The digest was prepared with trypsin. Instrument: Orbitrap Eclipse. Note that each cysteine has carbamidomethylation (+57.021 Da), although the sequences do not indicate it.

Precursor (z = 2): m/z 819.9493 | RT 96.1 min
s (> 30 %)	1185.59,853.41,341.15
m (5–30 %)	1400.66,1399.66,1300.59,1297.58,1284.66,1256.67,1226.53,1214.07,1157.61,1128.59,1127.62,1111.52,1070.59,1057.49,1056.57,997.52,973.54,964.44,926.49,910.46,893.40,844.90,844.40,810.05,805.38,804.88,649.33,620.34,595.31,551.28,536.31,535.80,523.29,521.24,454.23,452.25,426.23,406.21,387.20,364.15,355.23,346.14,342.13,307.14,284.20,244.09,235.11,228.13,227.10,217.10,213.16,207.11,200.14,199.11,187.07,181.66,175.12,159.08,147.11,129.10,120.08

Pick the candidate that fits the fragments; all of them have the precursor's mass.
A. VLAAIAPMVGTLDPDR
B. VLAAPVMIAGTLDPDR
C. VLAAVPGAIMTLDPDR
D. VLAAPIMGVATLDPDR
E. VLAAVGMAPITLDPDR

Choose E, VLAAVGMAPITLDPDR. Matching b and y ions: 6 for A, 7 for B, 7 for C, 6 for D and 9 for E.

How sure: very high, 99%
Annotation: y1 (175.12) | b2 (213.16) | b3 (284.20) | b4 (355.23) | y3 (387.20) | y8 (926.49) | y9 (997.52) | y11 (1185.59) | y12 (1284.66)
Likely interfering peptide: DAIPENLPPLTADFAEDKDVCK, 3+, precursor 820.07. Ions: y1 (147.11) | b2 (187.07) | y2 (307.14) | y3 (406.21) | y4 (521.24) | y5 (649.33) | y7 (893.40) | y8 (964.44) | y10 (1226.53) | y11 (1297.58)